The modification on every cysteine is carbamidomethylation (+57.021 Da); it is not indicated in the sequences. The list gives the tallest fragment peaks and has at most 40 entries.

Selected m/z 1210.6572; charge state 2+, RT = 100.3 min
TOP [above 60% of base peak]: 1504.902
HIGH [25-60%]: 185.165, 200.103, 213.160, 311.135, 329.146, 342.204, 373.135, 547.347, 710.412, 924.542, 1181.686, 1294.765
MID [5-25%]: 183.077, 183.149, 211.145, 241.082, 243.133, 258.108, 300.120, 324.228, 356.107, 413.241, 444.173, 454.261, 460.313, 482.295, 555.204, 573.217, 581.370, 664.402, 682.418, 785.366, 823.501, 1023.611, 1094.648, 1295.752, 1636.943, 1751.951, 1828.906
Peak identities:
ion	m/z
y4	460.313
y5	547.347
y6	710.412
y7	823.501
y8	924.542
y9	1023.611
y10	1094.648
y11	1181.686
y12	1294.765
y14	1504.902
b2	213.160
b3	342.204
b4	413.241
b7	785.366
a2	185.165
int. PI-28	183.149
int. AQ	200.103
int. PI	211.145
int. IE	243.133
int. QE	258.108
int. EAQ-18	311.135
int. PIL	324.228
int. EAQ	329.146
int. QED	373.135
int. AQED	444.173
int. PILSAV	581.370
Interpretation: VIEAQEDMPILSAVTLYSSLLK
Estimated probability: 99%
Mods: none
Chemical formula: C109H182N24O35S
Calculated mass: 2419.2920 Da
Bond coverage: 14 of 21
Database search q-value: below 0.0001
Residues the ladder does not order: V1-I2, Q5-D7, P9-I10, S19-K22

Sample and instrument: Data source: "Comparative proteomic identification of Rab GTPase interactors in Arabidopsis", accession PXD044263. The sample derives from Arabidopsis thaliana. The protease used was trypsin. Acquisition was done on Q Exactive.